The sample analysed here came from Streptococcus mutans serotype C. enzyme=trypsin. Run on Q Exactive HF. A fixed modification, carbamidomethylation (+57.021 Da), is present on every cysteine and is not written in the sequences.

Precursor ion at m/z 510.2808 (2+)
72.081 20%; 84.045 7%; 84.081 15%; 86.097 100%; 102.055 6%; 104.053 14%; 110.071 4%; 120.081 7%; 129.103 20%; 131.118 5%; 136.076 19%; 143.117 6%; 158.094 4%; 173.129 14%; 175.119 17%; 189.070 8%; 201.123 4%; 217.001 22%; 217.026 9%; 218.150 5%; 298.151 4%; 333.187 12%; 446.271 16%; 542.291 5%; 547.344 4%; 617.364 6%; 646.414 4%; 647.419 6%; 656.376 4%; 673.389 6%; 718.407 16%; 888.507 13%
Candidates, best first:
1. MGLTSEILR [0.99]
Theoretical neutral mass: 1018.5481 Da; Explained intensity: 47%; Backbone bonds with an ion: 5 of 8; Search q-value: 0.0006; From protein: UDP-N-acetylglucosamine 1-carboxyvinyltransferase 1 (murA1, Q8DT57); Protein positions: 345-353; Precursor neutral mass: 1018.547 Da; Residues whose order the peaks leave open: S5-L8
Matched peaks:
y1 175.119
y5 617.364
y6 718.407
y8 888.507
b2 189.070
y1-NH3 158.094
immonium E-H2O 84.045
immonium L/I 86.097
immonium E 102.055
immonium M 104.053